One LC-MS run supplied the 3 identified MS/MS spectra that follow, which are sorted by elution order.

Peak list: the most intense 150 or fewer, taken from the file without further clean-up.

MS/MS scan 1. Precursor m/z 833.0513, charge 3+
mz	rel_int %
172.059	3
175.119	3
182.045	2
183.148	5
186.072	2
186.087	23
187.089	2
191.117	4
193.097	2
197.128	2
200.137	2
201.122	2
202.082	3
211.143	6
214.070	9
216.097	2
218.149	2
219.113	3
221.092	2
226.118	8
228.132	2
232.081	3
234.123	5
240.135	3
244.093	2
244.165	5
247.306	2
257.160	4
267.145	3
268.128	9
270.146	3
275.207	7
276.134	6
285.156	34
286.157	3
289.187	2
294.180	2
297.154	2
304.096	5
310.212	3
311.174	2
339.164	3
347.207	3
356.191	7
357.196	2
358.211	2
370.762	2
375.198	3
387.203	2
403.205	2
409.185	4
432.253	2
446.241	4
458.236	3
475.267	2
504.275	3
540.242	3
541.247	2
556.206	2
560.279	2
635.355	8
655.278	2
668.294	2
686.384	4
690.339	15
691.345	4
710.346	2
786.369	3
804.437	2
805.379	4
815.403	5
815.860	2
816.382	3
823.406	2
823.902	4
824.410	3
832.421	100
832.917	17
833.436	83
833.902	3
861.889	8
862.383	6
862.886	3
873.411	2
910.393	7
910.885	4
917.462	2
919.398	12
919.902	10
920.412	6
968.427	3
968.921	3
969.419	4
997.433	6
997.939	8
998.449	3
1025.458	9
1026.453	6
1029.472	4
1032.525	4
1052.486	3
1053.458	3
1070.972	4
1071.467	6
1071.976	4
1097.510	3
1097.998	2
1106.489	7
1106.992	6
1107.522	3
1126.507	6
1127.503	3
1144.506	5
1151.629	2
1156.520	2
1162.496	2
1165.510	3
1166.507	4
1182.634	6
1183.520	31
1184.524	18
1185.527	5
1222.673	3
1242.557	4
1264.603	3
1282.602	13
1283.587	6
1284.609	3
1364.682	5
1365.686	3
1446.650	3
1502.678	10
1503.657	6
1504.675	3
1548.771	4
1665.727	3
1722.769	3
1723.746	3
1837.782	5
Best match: NAVAFGVN[Deamidated]GYGYVGTGYDGENDKK isolated at M+1 (0.90)
Calculated mass: 2495.1241 Da
Labelled peaks:
186.09	b2
187.09	b2 isotope
191.12	AF-CO internal
193.10	GY-CO internal
216.10	GTG internal
219.11	AF internal
221.09	GY internal
244.09	EN internal
257.16	a3
267.15	b3-H2O
268.13	b3-NH3
275.21	y2
276.13	AFG internal
285.16	b3
286.16	b3 isotope
339.16	b4-NH3
356.19	b4
357.20	b4 isotope
504.28	y4
560.28	b6
690.34	y6
691.35	y6 isotope
805.38	y7
861.89	y16++
862.38	y16++ isotope
862.89	y16++ 2nd isotope
910.39	y17-H2O++
919.40	y17++
919.90	y17++ isotope
968.43	y8
997.43	y19++
997.94	y19++ isotope
998.45	y19++ 2nd isotope
1025.46	y9
1026.45	y9 isotope
1070.97	y20++
1071.47	y20++ isotope
1071.98	y20++ 2nd isotope
1097.51	y21-H2O++
1106.49	y21++
1106.99	y21++ isotope
1126.51	y10
1127.50	y10 isotope
1165.51	y11-H2O
1166.51	y11-NH3
1183.52	y11
1184.52	y11 isotope
1185.53	y11 2nd isotope
1264.60	y12-H2O
1282.60	y12
1502.68	y14
1665.73	y15
1722.77	y16
1837.78	y17

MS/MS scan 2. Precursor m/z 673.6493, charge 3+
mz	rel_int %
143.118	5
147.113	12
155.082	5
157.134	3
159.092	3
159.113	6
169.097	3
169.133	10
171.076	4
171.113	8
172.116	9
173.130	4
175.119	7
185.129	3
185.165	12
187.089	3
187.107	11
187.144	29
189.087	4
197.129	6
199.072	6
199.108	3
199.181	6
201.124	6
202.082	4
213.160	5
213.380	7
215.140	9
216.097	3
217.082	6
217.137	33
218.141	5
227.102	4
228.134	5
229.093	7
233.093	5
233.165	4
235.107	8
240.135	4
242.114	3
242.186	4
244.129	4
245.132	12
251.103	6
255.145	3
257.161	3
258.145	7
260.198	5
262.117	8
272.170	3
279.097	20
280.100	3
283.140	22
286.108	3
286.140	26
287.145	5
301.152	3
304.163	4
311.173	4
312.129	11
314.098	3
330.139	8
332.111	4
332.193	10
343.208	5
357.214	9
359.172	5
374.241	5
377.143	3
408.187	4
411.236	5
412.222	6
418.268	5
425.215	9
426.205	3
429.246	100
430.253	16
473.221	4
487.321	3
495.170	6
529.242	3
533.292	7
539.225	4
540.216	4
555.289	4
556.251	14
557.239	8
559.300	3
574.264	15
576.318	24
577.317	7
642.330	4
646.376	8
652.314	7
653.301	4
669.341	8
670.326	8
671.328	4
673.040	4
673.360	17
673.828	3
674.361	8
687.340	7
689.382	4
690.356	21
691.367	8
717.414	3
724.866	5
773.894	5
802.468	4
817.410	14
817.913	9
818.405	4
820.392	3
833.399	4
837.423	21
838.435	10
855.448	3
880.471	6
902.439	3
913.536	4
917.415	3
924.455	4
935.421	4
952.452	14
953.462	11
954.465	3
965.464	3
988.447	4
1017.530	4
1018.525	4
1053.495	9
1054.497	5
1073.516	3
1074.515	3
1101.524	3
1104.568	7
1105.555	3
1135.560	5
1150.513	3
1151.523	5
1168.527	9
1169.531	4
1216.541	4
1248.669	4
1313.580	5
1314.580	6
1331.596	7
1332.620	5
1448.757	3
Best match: MLNNTIYDTDFNFPGQK isolated at M+1 (0.99)
Calculated mass: 2016.9251 Da
Labelled peaks:
147.11	y1
155.08	PG internal
187.14	TI-CO internal
189.09	DT-CO internal
197.13	TI-H2O internal
199.07	DT-H2O internal
215.14	TI internal
216.10	NT internal
217.08	DT internal
217.14	a2
218.14	a2 isotope
228.13	LN internal
229.09	NN internal
245.13	b2
251.10	YD-CO internal
257.16	y2-H2O
258.15	y2-NH3
262.12	FN internal
279.10	YD internal
280.10	YD internal isotope
283.14	PGQ internal
312.13	NNT-H2O internal
314.10	DTD-H2O internal
330.14	NNT internal
332.11	DTD internal
332.19	y3
359.17	b3
377.14	DFN internal
411.24	y4-H2O
412.22	y4-NH3
429.25	y4
430.25	y4 isotope
473.22	b4
495.17	YDTD internal
556.25	b5-H2O
557.24	b5-NH3
574.26	b5
576.32	y5
577.32	y5 isotope
669.34	b6-H2O
670.33	b6-NH3
671.33	b6-NH3 isotope
687.34	b6
690.36	y6
820.39	y7-NH3
837.42	y7
935.42	y8-NH3
952.45	y8
953.46	y8 isotope
954.47	y8 2nd isotope
1053.50	y9
1054.50	y9 isotope
1150.51	y10-H2O
1151.52	y10-H2O isotope
1168.53	y10
1169.53	y10 isotope
1313.58	y11-H2O
1314.58	y11-NH3
1331.60	y11

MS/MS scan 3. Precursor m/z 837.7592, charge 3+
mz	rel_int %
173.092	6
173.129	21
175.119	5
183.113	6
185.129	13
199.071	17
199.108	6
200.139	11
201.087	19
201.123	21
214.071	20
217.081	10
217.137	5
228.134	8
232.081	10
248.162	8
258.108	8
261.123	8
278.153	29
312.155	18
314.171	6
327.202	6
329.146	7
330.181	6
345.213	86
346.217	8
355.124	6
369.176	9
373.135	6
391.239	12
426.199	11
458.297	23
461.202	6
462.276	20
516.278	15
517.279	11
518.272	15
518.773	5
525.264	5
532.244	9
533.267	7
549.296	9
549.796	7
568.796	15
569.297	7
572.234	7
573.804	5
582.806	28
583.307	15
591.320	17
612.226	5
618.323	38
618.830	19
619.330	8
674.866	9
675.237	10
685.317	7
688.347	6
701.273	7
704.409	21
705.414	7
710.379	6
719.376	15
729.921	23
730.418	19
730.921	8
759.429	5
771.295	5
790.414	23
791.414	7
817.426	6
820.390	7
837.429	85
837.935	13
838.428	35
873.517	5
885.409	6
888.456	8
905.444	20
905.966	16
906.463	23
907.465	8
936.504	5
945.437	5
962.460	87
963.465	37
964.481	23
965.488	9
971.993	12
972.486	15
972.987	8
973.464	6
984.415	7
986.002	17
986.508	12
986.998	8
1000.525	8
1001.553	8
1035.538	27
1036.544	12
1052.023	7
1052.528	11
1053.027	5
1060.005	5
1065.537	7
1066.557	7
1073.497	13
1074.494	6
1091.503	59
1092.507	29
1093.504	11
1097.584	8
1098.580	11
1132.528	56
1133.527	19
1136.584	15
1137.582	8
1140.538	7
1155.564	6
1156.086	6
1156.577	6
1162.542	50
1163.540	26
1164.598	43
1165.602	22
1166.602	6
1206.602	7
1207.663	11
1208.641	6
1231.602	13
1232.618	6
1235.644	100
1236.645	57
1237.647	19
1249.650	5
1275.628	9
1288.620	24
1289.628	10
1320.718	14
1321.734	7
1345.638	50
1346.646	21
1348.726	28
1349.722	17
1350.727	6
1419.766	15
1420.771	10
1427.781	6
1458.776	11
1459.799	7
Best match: VTFSLRPYAEALAEGDAQEAIMK isolated at M+1 (0.99)
Calculated mass: 2509.2523 Da
Labelled peaks:
173.09	AE-CO internal
173.13	a2
183.11	b2-H2O
185.13	AL internal
201.09	AE internal
201.12	b2
258.11	QE internal
261.12	y2-NH3
278.15	y2
314.17	EAL internal
329.15	AQE internal
330.18	b3-H2O
373.14	AEGD internal
391.24	y3
461.20	PYAE internal
462.28	y4
532.24	PYAEA internal
573.80	b10-H2O++
582.81	b10++
583.31	b10++ isotope
591.32	y5
618.32	b11++
618.83	b11++ isotope
619.33	b11++ 2nd isotope
674.87	b12++
704.41	b6
705.41	b6 isotope
710.38	b13++
719.38	y6
790.41	y7
791.41	y7 isotope
837.43	precursor+++
905.44	y8
945.44	y9-NH3
962.46	y9
963.47	y9 isotope
973.46	y18-NH3++
1073.50	y10-H2O
1074.49	y10-H2O isotope
1091.50	y10
1092.51	y10 isotope
1093.50	y10 2nd isotope
1155.56	y21++
1162.54	y11
1163.54	y11 isotope
1164.60	b10
1165.60	b10 isotope
1166.60	b10 2nd isotope
1235.64	b11
1236.65	b11 isotope
1237.65	b11 2nd isotope
1275.63	y12
1348.73	b12
1349.72	b12 isotope
1350.73	b12 2nd isotope
1419.77	b13
1420.77	b13 isotope

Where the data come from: The specimen is from Maribacter sp. MAR_2009_72. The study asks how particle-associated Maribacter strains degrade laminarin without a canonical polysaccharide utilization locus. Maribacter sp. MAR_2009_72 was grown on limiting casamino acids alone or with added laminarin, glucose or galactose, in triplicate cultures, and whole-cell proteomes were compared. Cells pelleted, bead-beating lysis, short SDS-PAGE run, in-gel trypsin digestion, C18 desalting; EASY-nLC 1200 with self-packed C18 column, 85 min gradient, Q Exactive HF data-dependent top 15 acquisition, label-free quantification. Conditions of this sample: strain: MAR_2009_72 (DSM 29384); material: cells; medium: HaHa_100V with 0.3 g/L casamino acids; treatment: galactose; dose: 2 g/L; time: harvest at OD600 0.25. The protein sample was treated with trypsin for digestion. Fragmentation: HCD; instrument: Q Exactive HF.